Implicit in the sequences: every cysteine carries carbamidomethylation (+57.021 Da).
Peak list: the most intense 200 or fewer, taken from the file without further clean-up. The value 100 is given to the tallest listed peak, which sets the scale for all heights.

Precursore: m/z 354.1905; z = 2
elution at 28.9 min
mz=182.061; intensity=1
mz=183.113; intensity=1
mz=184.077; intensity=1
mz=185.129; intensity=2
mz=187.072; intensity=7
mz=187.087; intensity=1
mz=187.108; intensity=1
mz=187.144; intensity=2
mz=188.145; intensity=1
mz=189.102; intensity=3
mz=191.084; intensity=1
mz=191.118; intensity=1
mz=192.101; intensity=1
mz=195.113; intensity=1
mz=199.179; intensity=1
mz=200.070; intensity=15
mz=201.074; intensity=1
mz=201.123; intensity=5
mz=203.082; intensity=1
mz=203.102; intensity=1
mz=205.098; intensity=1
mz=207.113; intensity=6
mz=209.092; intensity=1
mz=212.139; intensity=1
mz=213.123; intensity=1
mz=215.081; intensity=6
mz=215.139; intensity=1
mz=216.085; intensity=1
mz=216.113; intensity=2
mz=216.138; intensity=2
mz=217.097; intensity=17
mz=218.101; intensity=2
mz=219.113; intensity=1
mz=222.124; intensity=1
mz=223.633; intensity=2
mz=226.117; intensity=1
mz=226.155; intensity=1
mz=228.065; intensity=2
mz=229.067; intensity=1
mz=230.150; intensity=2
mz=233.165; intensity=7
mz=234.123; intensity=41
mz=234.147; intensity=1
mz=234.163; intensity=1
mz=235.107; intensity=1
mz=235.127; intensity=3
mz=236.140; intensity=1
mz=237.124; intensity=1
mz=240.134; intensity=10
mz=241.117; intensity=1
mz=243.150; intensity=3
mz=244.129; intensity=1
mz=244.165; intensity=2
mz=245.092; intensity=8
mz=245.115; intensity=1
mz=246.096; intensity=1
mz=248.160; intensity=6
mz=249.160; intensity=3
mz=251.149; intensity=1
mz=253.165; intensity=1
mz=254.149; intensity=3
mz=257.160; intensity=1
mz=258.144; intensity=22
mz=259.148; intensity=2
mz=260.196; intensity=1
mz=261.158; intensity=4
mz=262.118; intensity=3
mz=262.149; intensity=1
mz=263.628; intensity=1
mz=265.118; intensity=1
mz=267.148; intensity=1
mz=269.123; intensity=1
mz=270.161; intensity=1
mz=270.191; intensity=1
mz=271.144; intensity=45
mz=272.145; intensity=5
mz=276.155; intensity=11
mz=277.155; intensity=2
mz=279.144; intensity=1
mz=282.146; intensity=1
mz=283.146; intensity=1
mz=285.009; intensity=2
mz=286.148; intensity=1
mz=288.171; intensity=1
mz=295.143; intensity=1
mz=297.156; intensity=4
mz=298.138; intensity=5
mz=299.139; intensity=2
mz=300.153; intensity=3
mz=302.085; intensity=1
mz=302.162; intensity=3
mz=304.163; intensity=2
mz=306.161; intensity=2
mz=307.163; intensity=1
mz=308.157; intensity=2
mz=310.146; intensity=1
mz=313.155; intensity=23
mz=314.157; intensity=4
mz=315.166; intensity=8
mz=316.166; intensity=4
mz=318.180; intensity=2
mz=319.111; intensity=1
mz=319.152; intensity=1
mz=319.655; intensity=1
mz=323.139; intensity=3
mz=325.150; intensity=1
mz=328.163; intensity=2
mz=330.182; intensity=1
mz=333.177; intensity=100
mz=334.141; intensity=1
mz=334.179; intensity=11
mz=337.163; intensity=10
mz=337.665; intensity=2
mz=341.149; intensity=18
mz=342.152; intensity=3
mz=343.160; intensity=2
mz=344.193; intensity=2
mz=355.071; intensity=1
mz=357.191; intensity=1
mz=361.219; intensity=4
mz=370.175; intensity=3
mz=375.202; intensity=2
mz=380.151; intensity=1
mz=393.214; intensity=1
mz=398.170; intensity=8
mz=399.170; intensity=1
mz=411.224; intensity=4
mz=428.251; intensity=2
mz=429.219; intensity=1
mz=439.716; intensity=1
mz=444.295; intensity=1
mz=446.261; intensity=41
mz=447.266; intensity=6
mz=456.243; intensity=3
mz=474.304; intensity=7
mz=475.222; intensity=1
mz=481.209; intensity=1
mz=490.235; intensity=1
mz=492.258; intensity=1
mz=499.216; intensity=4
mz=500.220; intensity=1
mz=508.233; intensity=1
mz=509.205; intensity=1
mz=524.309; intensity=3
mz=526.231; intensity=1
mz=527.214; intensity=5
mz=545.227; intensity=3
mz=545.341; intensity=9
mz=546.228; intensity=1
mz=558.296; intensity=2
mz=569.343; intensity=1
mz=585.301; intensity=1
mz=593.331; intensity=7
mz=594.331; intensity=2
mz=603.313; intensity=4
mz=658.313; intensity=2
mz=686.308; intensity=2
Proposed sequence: unidentified
Precursor neutral mass: 706.366 Da

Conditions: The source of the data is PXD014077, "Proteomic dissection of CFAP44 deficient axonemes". This sample is of Leishmania mexicana MHOM/GT/2001/U1103 origin. Sample conditions: strain: MHOM/GT/2001/U1103 Cas9 T7; material: flagellar skeletons (axonemes) of promastigotes; genotype: parental (Cas9 T7); extract: detergent- and salt-insoluble flagellar skeleton fraction. Enzymatic digestion was performed using trypsin. Instrument used: Q Exactive. Fragmentation used: HCD.